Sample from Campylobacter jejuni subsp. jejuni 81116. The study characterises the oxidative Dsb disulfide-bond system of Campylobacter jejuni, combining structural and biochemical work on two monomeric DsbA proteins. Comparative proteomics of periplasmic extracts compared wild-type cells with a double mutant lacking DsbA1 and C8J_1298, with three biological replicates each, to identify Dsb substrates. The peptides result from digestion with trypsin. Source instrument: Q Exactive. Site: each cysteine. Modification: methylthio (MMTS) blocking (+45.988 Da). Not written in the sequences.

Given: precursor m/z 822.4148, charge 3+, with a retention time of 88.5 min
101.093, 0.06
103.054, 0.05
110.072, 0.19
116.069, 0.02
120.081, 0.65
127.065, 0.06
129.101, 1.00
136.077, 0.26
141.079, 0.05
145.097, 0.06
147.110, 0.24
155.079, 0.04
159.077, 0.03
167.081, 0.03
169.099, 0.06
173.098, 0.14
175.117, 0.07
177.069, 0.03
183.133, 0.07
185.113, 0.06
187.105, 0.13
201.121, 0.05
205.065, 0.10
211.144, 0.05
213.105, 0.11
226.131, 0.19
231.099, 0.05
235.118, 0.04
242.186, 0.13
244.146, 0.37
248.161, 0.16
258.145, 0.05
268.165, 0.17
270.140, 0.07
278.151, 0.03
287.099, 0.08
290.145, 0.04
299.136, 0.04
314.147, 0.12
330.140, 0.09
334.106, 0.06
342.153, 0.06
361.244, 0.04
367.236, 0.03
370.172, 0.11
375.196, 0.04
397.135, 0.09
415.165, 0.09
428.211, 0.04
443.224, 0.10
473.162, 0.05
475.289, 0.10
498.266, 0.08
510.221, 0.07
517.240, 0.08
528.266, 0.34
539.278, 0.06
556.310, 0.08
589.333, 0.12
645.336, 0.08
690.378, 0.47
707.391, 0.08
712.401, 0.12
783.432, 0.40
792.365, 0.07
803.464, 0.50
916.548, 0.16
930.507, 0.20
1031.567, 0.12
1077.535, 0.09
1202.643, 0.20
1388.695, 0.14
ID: ATIKPSNAFM(ox)GEGNDIITNNITK
Assignment confidence: 99%
Modified residues: oxidation on M10 | Molecular formula: C105H173N29O37S | Calculated monoisotopic mass: 2464.2268 Da | Precursor error: -1.7 ppm | Explained intensity: 62% | Bond coverage: 14 of 22 | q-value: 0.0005 | Residues whose order the peaks leave open: A1-N7, G11-E12, G13-N14
Assignments: 147.11 y(1) | 248.16 y(2) | 361.24 y(3) | 475.29 y(4) | 589.33 y(5) | 690.38 y(6) | 803.46 y(7) | 916.55 y(8) | 1031.57 y(9) | 1202.64 y(11) | 1388.70 y(13) | 712.40 b(7) | 783.43 b(8) | 930.51 b(9) | 1077.54 b(10) | 539.28 b(10)²⁺ | 129.10 y(1)-H2O | 116.07 y(2)-NH3²⁺ | 155.08 b(2)-H2O | 268.17 b(3)-H2O | 145.10 a(2) | 177.07 M(ox)G-CO internal | 205.07 M(ox)G internal | 242.19 IK internal | 287.10 GND internal | 299.14 PSN internal | 330.14 TNN internal | 334.11 M(ox)GE internal | 370.17 PSNA internal | 443.22 ITNN internal | 517.24 PSNAF internal | 120.08 imm F